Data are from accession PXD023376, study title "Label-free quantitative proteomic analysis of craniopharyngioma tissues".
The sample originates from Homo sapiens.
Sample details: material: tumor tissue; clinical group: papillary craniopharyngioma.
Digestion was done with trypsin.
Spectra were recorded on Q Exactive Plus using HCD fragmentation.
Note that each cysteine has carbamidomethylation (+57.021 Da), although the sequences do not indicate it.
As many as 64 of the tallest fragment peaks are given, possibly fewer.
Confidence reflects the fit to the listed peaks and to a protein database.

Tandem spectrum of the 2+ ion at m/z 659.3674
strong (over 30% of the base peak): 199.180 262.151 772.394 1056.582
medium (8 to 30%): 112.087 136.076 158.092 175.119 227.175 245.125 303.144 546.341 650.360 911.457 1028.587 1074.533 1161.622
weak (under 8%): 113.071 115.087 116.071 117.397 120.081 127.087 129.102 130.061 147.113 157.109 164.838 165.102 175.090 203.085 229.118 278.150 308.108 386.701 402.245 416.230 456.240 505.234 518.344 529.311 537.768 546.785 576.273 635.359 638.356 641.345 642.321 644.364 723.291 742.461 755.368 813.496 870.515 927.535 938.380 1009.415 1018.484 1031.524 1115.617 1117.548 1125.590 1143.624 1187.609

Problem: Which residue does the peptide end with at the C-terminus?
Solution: Arginine (R).

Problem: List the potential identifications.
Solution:
  IIYRPVAGGESR	99%

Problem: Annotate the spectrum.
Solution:
262.15 y2
772.39 y8
1056.58 b10
199.18 a2
175.12 y1
1074.53 y10-NH3
546.34 b4
1028.59 a10
650.36 precursor-H2O++
227.18 b2
136.08 immonium Y
158.09 y1-NH3
245.13 y2-NH3
112.09 immonium R-NH3
386.70 y8++
1143.62 b11
576.27 y6
1115.62 a11
505.23 y5
927.54 b9
537.77 y10-NH3++
742.46 b6
813.50 b7
1187.61 y11-NH3
755.37 y8-NH3
870.52 b8
518.34 a4
157.11 y1-H2O
456.24 y9-NH3++
529.31 b4-NH3

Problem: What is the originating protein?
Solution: Collagen alpha-1(XII) chain (COL12A1, Q99715), residues 755 to 766.

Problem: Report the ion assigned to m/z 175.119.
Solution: m/z: 175.119 | Ion: y1 | Description: the last residue (R), charge 1+